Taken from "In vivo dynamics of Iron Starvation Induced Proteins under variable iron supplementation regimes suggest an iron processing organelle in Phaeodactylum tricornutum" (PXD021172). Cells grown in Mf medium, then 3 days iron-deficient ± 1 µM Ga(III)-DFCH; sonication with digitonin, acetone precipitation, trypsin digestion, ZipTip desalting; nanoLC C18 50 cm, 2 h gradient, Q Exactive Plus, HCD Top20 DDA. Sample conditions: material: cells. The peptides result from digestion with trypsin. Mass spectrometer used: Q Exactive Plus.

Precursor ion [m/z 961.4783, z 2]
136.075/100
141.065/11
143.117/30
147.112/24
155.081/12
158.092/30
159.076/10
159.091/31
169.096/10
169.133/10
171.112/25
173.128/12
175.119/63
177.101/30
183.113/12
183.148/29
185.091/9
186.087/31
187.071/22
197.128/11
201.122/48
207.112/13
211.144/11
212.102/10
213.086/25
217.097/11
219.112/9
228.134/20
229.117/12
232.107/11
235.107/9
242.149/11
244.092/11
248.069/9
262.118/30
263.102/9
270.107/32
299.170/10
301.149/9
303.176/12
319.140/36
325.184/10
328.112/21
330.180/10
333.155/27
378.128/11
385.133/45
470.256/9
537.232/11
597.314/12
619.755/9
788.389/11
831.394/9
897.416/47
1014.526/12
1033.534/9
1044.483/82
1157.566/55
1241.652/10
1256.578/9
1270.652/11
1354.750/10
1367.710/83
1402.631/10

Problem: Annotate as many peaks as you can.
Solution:
m/z 1367.710: y11
m/z 1044.483: y8
m/z 175.119: y1
m/z 1157.566: y9
m/z 897.416: y7
m/z 385.133: int. GPDD
m/z 319.140: int. FGN
m/z 270.107: int. GPD
m/z 143.117: a2
m/z 158.092: y1-NH3
m/z 171.112: b2
m/z 328.112: int. PDD
m/z 228.134: b3
m/z 597.314: y4
m/z 303.176: y2
m/z 1270.652: y10
m/z 537.232: b6-H2O
m/z 325.184: b4

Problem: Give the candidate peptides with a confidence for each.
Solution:
* GIGPDDPIIFGNEFFQR - 99%

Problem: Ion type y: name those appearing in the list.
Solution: y1, y2, y4, y7, y8, y9, y10 and y11.

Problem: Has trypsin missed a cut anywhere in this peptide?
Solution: There are none.

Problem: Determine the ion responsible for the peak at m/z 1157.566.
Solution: The peak at m/z 1157.566 belongs to y9, i.e. the last 9 residues (IFGNEFFQR), charge 1+.

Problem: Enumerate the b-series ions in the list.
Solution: b2, b3 and b4.